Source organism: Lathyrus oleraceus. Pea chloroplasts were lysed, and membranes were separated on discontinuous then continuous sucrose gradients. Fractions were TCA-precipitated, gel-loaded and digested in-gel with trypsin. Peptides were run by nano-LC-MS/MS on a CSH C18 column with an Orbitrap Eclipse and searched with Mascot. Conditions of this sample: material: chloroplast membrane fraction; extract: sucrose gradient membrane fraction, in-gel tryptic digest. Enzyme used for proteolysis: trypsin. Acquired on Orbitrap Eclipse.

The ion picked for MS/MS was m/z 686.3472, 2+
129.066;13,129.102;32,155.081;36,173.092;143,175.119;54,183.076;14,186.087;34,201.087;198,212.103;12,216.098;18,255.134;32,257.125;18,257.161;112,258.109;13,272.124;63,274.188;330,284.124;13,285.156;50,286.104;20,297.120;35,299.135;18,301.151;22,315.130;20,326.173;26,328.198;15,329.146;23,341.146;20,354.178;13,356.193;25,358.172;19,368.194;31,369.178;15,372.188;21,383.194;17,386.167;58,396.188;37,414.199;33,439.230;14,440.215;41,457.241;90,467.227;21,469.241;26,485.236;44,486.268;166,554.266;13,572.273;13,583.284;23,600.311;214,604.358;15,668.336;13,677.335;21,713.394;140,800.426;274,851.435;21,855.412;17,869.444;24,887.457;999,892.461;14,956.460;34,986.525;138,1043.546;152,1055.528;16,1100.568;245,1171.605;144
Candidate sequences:
1. AEAGGVSSINPDVR | 99%
PTMs: none; Chemical formula: C56H94N18O22; Monoisotopic mass: 1370.6790 Da; Error: +0.6 ppm; Backbone bonds with an ion: 11 of 13; From protein: Iron-binding zinc finger CDGSH type domain-containing protein (KIW84_013139, A0A9D5BJR6); Protein positions: 48-61; Organism: Pisum sativum
Peak assignments:
129.066  int AG
173.092  a2
175.119  y1
183.076  b2-H2O
186.087  int AGG
201.087  b2
212.103  int NP
257.161  y2-NH3
258.109  int EAG
272.124  b3
274.188  y2
285.156  int AGGV
301.151  a4
315.130  int EAGG
329.146  b4
358.172  a5
372.188  y3-NH3
386.167  b5
440.215  int INPD
457.241  a6
467.227  b6-H2O
469.241  y4-NH3
485.236  b6
486.268  y4
572.273  b7
583.284  y5-NH3
600.311  y5
677.335  precursor-H2O++
713.394  y6
800.426  y7
869.444  y8-H2O
887.457  y8
986.525  y9
1043.546  y10
1100.568  y11
1171.605  y12